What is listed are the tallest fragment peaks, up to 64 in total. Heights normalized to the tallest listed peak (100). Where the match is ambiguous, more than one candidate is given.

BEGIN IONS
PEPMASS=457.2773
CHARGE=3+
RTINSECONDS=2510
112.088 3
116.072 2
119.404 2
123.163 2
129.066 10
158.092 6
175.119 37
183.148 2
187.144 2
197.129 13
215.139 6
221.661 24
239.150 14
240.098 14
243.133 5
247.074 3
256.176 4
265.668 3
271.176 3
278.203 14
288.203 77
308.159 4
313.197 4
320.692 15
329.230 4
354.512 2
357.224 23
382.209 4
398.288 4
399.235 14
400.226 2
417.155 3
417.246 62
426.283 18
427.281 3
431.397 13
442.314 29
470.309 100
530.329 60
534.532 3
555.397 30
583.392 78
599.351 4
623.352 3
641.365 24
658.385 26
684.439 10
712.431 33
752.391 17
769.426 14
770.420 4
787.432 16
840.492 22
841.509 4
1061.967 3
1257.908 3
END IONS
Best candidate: VRTLIEQIELR (very strong)
PTMs: none; Monoisotopic mass: 1368.8089 Da; Explained intensity: 81%; Protein match: Conserved oligomeric Golgi complex subunit 3 (COG3, Q96JB2); Protein positions: 307-317
Peak labels: 112.088 (imm. R-NH3); 158.092 (y1-NH3); 175.119 (y1); 187.144 (internal-TL-CO); 197.129 (internal-TL-H2O); 215.139 (internal-TL); 239.150 (b2-NH3); 243.133 (internal-IE); 256.176 (b2); 265.668 (y4++); 271.176 (y2-NH3); 288.203 (y2); 320.692 (y5-H2O++); 329.230 (a3); 357.224 (b3); 399.235 (y3-H2O); 417.246 (y3); 442.314 (a4); 470.309 (b4); 530.329 (y4); 555.397 (a5); 583.392 (b5); 641.365 (y5-NH3); 658.385 (y5); 684.439 (a6); 712.431 (b6); 769.426 (y6-H2O); 787.432 (y6); 840.492 (b7)

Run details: The sample material stems from Homo sapiens. The protease here was trypsin. The technique used to fragment the peptides was HCD.